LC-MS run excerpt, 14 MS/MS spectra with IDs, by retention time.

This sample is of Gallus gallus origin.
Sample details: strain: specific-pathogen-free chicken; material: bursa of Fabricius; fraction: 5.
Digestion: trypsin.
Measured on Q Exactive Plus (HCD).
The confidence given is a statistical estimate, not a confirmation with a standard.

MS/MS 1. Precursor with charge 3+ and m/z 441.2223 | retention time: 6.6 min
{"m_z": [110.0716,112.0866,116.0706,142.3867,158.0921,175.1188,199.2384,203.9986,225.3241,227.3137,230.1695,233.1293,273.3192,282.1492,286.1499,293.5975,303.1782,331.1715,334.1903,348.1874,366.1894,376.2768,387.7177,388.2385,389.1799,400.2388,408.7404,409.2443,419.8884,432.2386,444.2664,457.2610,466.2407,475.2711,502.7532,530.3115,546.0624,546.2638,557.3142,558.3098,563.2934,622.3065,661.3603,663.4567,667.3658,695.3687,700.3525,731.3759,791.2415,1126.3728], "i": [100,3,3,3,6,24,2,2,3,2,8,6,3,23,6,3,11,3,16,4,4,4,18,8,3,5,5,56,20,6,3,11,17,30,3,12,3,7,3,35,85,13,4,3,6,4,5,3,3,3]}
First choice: [TMT6plex]-SASM[Oxidation]HPYQR, 99%
Fragment annotation:
y1	175.1188
y2	303.1782
y3	466.2407
y4	563.2934
y4++	282.1492
y5	700.3525
b2	388.2385
b3	475.2711
b4	622.3065
y1-NH3	158.0921
y2-NH3	286.1499
y4-NH3	546.2638
b3-H2O	457.2610
b4-CH4SO	558.3098
b5-CH4SO	695.3687
precursor-CH4SO+++	419.8884
internal-PYQ	389.1799
H immonium	110.0716
R-NH3 immonium	112.0866
tag ion	230.1695

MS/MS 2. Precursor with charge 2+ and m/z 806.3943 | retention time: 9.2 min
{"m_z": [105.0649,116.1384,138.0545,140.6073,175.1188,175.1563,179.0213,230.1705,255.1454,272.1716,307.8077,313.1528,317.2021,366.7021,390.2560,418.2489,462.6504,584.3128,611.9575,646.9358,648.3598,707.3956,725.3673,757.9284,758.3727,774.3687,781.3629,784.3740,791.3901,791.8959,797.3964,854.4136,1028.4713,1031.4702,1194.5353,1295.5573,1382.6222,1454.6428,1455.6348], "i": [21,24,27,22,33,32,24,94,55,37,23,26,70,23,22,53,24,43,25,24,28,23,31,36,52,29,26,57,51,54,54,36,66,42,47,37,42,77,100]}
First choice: [TMT6plex]-STYGSESSPQSPR, 99%
Fragment annotation:
y1	175.1188
y2	272.1716
y5	584.3128
y7	758.3727
y10	1031.4702
y11	1194.5353
b1	317.2021
b2	418.2489
b5	725.3673
b6	854.4136
b8	1028.4713
y2-NH3	255.1454
a2	390.2560
precursor-H2O++	797.3964
internal-SPQ	313.1528
tag ion	230.1705

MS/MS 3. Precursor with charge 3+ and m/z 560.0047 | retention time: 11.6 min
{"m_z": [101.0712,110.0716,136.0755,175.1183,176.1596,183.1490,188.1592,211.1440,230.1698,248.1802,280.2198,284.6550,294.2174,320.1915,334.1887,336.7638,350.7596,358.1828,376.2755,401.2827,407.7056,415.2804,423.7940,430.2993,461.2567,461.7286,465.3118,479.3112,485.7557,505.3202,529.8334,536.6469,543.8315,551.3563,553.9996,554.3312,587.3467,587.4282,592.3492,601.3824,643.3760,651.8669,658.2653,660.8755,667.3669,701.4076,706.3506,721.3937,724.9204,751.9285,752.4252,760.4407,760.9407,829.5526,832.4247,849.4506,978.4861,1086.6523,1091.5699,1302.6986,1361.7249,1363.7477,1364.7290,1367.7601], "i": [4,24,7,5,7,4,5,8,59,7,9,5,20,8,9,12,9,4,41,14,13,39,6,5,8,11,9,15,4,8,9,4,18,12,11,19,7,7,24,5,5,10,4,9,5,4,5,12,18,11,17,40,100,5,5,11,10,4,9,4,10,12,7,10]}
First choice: [TMT6plex]-K[TMT6plex]IEQESEK[TMT6plex], 99%
Fragment annotation:
y1	376.2755
y2	505.3202
y3	592.3492
y4	721.3937
y5	849.4506
y6	978.4861
y7	1091.5699
b1	587.4282
b1++	294.2174
b2++	350.7596
b3	829.5526
b3++	415.2804
b4++	479.3112
b5	1086.6523
b5++	543.8315
b6++	587.3467
b7++	651.8669
y5-NH3	832.4247
precursor-H2O+++	553.9996
precursor-NH3+++	554.3312
Q immonium	101.0712
tag ion	230.1698

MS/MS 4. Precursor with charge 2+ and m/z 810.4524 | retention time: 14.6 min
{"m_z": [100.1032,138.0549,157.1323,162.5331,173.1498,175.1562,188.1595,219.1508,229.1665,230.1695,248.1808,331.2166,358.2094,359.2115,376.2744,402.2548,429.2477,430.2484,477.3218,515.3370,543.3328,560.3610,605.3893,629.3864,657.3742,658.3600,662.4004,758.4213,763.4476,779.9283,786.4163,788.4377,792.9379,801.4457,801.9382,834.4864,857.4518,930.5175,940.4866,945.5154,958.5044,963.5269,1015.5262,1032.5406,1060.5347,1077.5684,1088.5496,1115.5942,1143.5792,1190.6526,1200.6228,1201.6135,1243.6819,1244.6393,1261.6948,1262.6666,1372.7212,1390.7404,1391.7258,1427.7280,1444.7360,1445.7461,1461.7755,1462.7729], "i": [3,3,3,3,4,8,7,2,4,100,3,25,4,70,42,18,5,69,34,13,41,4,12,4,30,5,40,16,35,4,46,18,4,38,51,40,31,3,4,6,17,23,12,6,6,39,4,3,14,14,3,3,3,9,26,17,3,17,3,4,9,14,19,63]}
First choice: [TMT6plex]-EALNEATGQTK[TMT6plex], 99%
Fragment annotation:
y1	376.2744
y2	477.3218
y4	662.4004
y5	763.4476
y6	834.4864
y7	963.5269
y8	1077.5684
y9	1190.6526
y10	1261.6948
b1	359.2115
b2	430.2484
b3	543.3328
b4	657.3742
b5	786.4163
b6	857.4518
b7	958.5044
b8	1015.5262
b9	1143.5792
y7-H2O	945.5154
y8-NH3	1060.5347
y10-H2O	1243.6819
b7-H2O	940.4866
a1	331.2166
a2	402.2548
a3	515.3370
a5	758.4213
precursor-H2O++	801.4457
precursor-NH3++	801.9382
tag ion	230.1695

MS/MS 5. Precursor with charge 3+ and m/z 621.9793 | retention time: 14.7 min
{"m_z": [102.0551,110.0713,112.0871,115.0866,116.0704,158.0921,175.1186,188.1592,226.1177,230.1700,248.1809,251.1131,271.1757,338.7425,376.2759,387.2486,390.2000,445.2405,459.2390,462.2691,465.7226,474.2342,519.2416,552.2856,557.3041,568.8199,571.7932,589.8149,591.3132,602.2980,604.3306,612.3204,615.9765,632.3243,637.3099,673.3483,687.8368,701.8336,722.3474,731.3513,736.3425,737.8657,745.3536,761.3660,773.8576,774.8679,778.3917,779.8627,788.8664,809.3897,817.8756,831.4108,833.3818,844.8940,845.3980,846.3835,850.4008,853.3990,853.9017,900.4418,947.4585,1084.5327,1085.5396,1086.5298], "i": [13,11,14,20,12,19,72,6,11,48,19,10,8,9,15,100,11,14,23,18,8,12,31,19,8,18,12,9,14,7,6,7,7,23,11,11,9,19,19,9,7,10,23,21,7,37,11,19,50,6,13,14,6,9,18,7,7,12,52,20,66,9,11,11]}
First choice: [TMT6plex]-C[Carbamidomethyl]ELERPQMESSIR, 99%
Fragment annotation:
y1	175.1186
y4	462.2691
y5	591.3132
y6	722.3474
y7	850.4008
y8	947.4585
y8++	474.2342
y9++	552.2856
y11++	673.3483
y12++	737.8657
b1	390.2000
b2	519.2416
b3	632.3243
b4	761.3660
b5++	459.2390
b7++	571.7932
b8++	637.3099
b9++	701.8336
b10++	745.3536
b11++	788.8664
b12++	845.3980
y1-NH3	158.0921
y2-NH3	271.1757
y4-NH3	445.2405
y7-NH3	833.3818
y8-NH3++	465.7226
y9-H2O	1085.5396
y9-NH3	1086.5298
b5-NH3	900.4418
b10-H2O++	736.3425
b11-H2O++	779.8627
a3	604.3306
precursor-H2O+++	615.9765
internal-PQ	226.1177
E immonium	102.0551
R-NH3 immonium	112.0871
tag ion	230.1700

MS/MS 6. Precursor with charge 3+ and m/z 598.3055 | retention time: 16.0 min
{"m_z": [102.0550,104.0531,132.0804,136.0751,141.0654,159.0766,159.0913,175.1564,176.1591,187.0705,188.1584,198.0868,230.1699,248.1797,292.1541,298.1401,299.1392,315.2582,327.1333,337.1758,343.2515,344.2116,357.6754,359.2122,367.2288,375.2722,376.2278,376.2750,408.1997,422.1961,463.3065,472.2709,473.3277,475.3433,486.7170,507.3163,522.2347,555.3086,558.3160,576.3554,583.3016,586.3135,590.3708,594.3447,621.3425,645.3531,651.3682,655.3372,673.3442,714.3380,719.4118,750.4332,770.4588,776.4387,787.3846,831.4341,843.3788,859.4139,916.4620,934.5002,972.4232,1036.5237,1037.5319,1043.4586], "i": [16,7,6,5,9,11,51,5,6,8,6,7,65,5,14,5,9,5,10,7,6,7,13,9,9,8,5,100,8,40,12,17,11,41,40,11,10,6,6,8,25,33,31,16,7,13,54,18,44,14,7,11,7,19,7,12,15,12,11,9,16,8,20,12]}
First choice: [TMT6plex]-HSEMEEAVGSMK[TMT6plex], 99%
Fragment annotation:
y1	376.2750
y2	507.3163
y3	594.3447
y4	651.3682
y5	750.4332
b1	367.2288
b3	583.3016
b3++	292.1541
b4	714.3380
b4++	357.6754
b5	843.3788
b5++	422.1961
b6	972.4232
b6++	486.7170
b7	1043.4586
b7++	522.2347
a3	555.3086
E immonium	102.0550
M immonium	104.0531
tag ion	230.1699

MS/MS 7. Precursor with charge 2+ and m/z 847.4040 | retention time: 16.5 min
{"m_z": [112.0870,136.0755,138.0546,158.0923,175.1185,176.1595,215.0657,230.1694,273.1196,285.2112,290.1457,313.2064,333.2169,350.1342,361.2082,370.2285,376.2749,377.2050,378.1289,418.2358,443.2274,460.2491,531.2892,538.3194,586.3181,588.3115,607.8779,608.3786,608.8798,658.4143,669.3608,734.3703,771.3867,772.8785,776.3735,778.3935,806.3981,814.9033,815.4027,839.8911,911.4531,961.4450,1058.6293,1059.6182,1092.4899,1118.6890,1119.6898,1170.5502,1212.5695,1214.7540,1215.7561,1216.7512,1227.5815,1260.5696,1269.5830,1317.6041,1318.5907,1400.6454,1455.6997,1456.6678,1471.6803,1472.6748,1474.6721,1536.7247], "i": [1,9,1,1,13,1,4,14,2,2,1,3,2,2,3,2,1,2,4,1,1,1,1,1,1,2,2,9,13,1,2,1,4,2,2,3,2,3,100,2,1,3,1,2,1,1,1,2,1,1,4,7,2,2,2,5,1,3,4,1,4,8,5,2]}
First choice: [TMT6plex]-M[Oxidation]GPAMGQGMGAGIDR, 90%
Fragment annotation:
y1	175.1185
y2	290.1457
y4	460.2491
y6	588.3115
y8	776.3735
y10	961.4450
y11	1092.4899
y13	1260.5696
y14	1317.6041
b1	377.2050
b3	531.2892
y1-NH3	158.0923
y2-NH3	273.1196
y4-NH3	443.2274
b2-CH4SO	370.2285
b4-CH4SO	538.3194
b5-CH4SO	669.3608
b8-CH4SO	911.4531
b11-CH4SO	1170.5502
b12-CH4SO	1227.5815
precursor-CH4SO++	815.4027
R-NH3 immonium	112.0870
tag ion	230.1694

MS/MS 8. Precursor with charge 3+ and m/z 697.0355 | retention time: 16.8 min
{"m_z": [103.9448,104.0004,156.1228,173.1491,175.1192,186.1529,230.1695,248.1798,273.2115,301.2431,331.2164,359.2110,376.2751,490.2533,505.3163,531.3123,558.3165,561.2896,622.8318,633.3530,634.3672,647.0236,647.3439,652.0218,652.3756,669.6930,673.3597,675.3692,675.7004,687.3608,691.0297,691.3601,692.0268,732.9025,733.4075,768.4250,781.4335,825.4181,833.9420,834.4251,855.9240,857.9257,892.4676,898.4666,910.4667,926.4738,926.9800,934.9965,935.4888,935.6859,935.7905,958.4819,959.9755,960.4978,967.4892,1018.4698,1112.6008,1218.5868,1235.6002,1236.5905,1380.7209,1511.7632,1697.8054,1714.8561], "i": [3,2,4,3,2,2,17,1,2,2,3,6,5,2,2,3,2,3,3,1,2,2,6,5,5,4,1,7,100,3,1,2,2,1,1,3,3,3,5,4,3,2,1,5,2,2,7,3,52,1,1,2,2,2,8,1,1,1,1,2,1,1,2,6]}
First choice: [TMT6plex]-EMANM[Oxidation]K[TMT6plex]EEFEK[TMT6plex], 90%
Fragment annotation:
y1	376.2751
y2	505.3163
y3	652.3756
y4	781.4335
y5	910.4667
y6++	634.3672
b1	359.2110
b2	490.2533
b3	561.2896
y5-H2O	892.4676
y8-NH3	1511.7632
a1	331.2164
precursor-CH4SO+++	675.7004
precursor-H2O+++	691.0297
precursor-NH3+++	691.3601
tag ion	230.1695

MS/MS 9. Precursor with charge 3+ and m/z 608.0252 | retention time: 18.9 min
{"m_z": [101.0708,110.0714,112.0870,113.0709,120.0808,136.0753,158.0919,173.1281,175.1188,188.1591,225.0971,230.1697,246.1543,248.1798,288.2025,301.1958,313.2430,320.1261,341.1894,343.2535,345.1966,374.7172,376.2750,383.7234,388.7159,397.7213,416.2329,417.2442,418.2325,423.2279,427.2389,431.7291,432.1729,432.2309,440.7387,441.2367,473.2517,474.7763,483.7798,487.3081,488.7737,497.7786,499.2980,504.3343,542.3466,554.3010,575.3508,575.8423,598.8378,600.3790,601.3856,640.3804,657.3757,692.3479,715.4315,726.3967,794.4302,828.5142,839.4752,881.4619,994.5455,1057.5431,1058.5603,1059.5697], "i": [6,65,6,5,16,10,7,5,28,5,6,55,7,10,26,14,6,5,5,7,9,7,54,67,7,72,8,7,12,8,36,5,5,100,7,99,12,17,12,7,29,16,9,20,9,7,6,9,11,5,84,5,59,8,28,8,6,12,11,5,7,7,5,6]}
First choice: [TMT6plex]-LAQDHSILNPQK[TMT6plex], 99%
Fragment annotation:
y1	376.2750
y2	504.3343
y3	601.3856
y3++	301.1958
y4	715.4315
y5	828.5142
b1	343.2535
b3	542.3466
b4	657.3757
b5	794.4302
b5++	397.7213
b6	881.4619
b6++	441.2367
b7	994.5455
b7++	497.7786
y2-NH3	487.3081
b5-H2O++	388.7159
b6-H2O++	432.2309
b7-H2O++	488.7737
internal-HS	225.0971
Q immonium	101.0708
H immonium	110.0714
tag ion	230.1697

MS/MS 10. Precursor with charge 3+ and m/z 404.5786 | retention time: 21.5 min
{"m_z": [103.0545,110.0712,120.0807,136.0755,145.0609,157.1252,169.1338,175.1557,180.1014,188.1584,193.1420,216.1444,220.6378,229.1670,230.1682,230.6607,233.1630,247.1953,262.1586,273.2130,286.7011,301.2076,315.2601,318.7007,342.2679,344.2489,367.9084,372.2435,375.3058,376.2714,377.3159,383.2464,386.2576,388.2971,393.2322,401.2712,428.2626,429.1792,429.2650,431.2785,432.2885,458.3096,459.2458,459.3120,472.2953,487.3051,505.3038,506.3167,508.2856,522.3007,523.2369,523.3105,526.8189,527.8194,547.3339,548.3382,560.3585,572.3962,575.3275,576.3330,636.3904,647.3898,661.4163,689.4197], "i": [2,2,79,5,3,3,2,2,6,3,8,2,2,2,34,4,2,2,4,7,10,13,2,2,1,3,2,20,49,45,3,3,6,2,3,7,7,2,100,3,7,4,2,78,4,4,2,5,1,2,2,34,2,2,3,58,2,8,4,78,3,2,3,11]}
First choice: [TMT6plex]-AAGFLM[Oxidation]K[TMT6plex], 99%
Fragment annotation:
y1	376.2714
y2	523.3105
y2++	262.1586
y3	636.3904
y3++	318.7007
b1	301.2076
b2	372.2435
b3	429.2650
b4	576.3330
b5	689.4197
y2-CH4SO	459.3120
y3-CH4SO	572.3962
y3-CH4SO++	286.7011
a1	273.2130
a2	344.2489
a3	401.2712
a4	548.3382
precursor-CH4SO+++	383.2464
F immonium	120.0807
tag ion	230.1682

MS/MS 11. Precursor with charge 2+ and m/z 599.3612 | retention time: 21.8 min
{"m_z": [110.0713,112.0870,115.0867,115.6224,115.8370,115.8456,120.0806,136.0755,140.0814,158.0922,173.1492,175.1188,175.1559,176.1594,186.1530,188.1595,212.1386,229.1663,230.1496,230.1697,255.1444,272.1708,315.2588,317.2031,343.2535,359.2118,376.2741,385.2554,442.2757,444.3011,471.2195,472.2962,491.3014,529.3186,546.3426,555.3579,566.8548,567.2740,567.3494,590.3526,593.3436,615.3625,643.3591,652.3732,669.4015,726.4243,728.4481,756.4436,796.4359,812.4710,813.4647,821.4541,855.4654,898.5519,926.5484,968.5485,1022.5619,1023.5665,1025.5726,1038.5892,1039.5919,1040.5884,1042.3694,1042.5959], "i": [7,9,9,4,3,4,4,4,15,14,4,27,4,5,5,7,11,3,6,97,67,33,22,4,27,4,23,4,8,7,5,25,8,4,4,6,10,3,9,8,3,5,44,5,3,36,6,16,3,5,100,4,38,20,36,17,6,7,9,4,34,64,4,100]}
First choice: [TMT6plex]-IEGNLGIPR, 99%
Fragment annotation:
y1	175.1188
y2	272.1708
y3	385.2554
y4	442.2757
y5	555.3579
y6	669.4015
y7	726.4243
y8	855.4654
b1	343.2535
b2	472.2962
b3	529.3186
b4	643.3591
b5	756.4436
b6	813.4647
b7	926.5484
y1-NH3	158.0922
y2-NH3	255.1444
y6-NH3	652.3732
b6-NH3	796.4359
a1	315.2588
a2	444.3011
a4	615.3625
a5	728.4481
a7	898.5519
precursor-H2O++	590.3526
R-NH3 immonium	112.0870
tag ion	230.1697

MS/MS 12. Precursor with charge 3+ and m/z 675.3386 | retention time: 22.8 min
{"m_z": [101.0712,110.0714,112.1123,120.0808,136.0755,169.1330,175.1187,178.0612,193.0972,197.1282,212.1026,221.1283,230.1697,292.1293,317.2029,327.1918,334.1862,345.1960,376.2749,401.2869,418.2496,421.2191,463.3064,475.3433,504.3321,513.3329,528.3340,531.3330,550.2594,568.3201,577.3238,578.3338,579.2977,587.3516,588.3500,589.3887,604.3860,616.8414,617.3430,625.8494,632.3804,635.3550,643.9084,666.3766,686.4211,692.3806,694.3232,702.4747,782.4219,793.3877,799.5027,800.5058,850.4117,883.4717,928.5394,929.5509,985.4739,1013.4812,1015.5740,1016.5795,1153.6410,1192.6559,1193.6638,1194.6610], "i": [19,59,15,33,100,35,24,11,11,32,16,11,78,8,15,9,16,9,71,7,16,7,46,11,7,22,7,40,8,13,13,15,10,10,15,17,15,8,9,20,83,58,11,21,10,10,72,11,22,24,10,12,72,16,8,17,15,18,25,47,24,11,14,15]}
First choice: [TMT6plex]-DAYDVGYQTFGDSK[TMT6plex], 99%
Fragment annotation:
y1	376.2749
y2	463.3064
y3	578.3338
y4	635.3550
y5	782.4219
y6	883.4717
b1	345.1960
b3	579.2977
b4	694.3232
b5	793.3877
b6	850.4117
b7	1013.4812
y4-H2O	617.3430
a1	317.2029
a7	985.4739
Q immonium	101.0712
F immonium	120.0808
Y immonium	136.0755
tag ion	230.1697

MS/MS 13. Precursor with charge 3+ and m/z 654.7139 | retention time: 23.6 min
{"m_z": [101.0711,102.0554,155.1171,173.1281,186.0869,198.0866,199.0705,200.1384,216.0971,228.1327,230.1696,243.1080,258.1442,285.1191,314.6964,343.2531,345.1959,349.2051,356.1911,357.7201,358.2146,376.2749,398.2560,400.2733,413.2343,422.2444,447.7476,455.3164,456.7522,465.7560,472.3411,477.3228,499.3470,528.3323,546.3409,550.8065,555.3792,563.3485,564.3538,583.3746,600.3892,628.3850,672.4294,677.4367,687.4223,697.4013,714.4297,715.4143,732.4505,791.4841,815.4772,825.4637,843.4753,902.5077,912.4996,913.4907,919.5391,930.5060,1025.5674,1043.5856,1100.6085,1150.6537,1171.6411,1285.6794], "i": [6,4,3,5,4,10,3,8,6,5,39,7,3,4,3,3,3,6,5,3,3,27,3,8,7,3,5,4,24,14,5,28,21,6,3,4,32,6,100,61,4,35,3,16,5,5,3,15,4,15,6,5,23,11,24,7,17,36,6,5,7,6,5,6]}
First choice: [TMT6plex]-LGVESQSIGANISTK[TMT6plex], 99%
Fragment annotation:
y1	376.2749
y2	477.3228
y3	564.3538
y4	677.4367
y5	791.4841
y7	919.5391
b1	343.2531
b2	400.2733
b3	499.3470
b4	628.3850
b5	715.4143
b6	843.4753
b7	930.5060
b8	1043.5856
b9	1100.6085
b10	1171.6411
b11	1285.6794
y3-H2O	546.3409
y7-NH3	902.5077
b5-H2O	697.4013
b6-H2O	825.4637
b7-H2O	912.4996
b7-NH3	913.4907
b8-H2O	1025.5674
a4	600.3892
a5	687.4223
a6	815.4772
internal-AN	186.0869
internal-SQ-H2O	198.0866
internal-NI-CO	200.1384
internal-SQ	216.0971
internal-NI	228.1327
internal-GAN	243.1080
internal-SIG	258.1442
internal-IGAN	356.1911
Q immonium	101.0711
E immonium	102.0554
tag ion	230.1696

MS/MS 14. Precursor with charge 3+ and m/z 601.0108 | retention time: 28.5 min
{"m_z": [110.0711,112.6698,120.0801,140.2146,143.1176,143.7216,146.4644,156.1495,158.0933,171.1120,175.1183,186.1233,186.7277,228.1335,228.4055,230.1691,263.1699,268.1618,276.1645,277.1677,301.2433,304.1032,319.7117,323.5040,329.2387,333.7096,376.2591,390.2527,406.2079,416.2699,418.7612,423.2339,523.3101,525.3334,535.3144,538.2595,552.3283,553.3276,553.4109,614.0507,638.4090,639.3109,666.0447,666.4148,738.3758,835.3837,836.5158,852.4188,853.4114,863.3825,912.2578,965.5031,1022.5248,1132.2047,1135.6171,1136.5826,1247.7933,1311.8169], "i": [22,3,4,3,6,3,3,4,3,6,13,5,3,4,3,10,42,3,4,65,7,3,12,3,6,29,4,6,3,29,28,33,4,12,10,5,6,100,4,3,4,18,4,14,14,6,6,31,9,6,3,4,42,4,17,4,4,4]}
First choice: [TMT6plex]-VSHLLGINVTDFTR, 99%
Fragment annotation:
y1	175.1183
y2	276.1645
y3	423.2339
y4	538.2595
y5	639.3109
y6	738.3758
y7	852.4188
y8	965.5031
y9	1022.5248
y10	1135.6171
b1	329.2387
b2	416.2699
b3	553.3276
b3++	277.1677
b4	666.4148
b4++	333.7096
b5++	390.2527
b6	836.5158
b6++	418.7612
y1-NH3	158.0933
y3-NH3	406.2079
b3-H2O	535.3144
b3-H2O++	268.1618
a1	301.2433
a3	525.3334
internal-LG-CO	143.1176
internal-LG	171.1120
internal-IN	228.1335
H immonium	110.0711
F immonium	120.0801
tag ion	230.1691